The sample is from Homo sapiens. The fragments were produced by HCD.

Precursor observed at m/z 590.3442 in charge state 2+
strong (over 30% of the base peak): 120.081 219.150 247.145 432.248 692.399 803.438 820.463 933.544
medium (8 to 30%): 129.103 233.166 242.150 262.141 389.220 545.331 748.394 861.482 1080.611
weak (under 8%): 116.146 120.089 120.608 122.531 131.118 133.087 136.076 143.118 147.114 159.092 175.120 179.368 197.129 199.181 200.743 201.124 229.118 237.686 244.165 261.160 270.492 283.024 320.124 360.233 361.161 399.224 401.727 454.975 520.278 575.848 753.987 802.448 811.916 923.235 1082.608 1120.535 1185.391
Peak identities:
m/z 219.150: a2
m/z 933.544: y8
m/z 120.081: imm(F)
m/z 247.145: b2
m/z 692.399: y6
m/z 820.463: y7
m/z 803.438: y7-17
m/z 432.248: y4
m/z 1080.611: y9
m/z 242.150: int. LQ
m/z 545.331: y5
m/z 233.166: int. FL-28
m/z 262.141: y2
m/z 129.103: y1-18
m/z 389.220: int. FLQ
m/z 399.224: int. LGLD
m/z 802.448: y7-18
m/z 147.114: y1
m/z 261.160: int. FL
m/z 201.124: int. LD-28
m/z 401.727: y7-18^2+
m/z 360.233: b3
m/z 229.118: int. LD
Peptide call: VFLQFLGLDK
Reliability: 99%
Mods: none
Chemical formula: C58H90N12O14
Theoretical neutral mass: 1178.6699 Da
Matched intensity: 83%
Backbone bonds with an ion: 8 of 9
Taxon: Homo sapiens
Neutral mass: 1178.674 Da
Residues the ladder does not order: G7-L8